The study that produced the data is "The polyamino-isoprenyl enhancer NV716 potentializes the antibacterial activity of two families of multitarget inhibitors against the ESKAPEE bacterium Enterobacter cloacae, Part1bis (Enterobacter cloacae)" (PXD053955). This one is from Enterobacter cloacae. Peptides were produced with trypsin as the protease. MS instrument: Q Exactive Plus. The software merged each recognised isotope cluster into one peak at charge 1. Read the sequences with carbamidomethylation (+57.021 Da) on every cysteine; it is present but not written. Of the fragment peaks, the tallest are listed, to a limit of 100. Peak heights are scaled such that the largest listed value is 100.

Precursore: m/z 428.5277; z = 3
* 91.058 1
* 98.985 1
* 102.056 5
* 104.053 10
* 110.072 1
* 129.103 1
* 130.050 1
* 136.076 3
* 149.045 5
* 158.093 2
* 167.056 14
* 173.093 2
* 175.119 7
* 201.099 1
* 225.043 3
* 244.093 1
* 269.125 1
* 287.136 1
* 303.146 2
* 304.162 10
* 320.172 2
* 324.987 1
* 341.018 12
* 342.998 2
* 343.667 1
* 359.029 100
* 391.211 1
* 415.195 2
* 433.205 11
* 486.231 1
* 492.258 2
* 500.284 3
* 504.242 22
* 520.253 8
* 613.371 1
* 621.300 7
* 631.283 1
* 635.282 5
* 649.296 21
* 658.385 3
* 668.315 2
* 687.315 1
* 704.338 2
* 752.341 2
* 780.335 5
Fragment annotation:
| m/z | ion |
|---|---|
| 175.119 | y1+ +R |
| 304.162 | y2+ +E |
| 433.205 | y3+ +E |
| 504.242 | y4+ +A |
| 635.282 | y5+ +M |
| 320.172 | b2+ +YR |
| 391.211 | b3+ +A |
| 520.253 | b4+ +E |
| 649.296 | b5+ +E |
| 780.335 | b6+ +M |
| 158.093 | y1-NH3+ |
| 287.136 | y2-NH3+ |
| 415.195 | y3-H2O+ |
| 486.231 | y4-H2O+ |
| 303.146 | b2-NH3+ |
| 631.283 | b5-H2O+ |
| 492.258 | a4+ |
| 621.300 | a5+ |
| 752.341 | a6+ |
| 102.056 | E immonium |
| 104.053 | M immonium |
| 136.076 | Y immonium |
Shortlist:
1) YRAEEMAEER | almost certain
Chemical formula: C52H82N16O20S; Calculated monoisotopic mass: 1282.5612 Da; Explained intensity: 44%; Backbone bonds with an ion: 8 of 9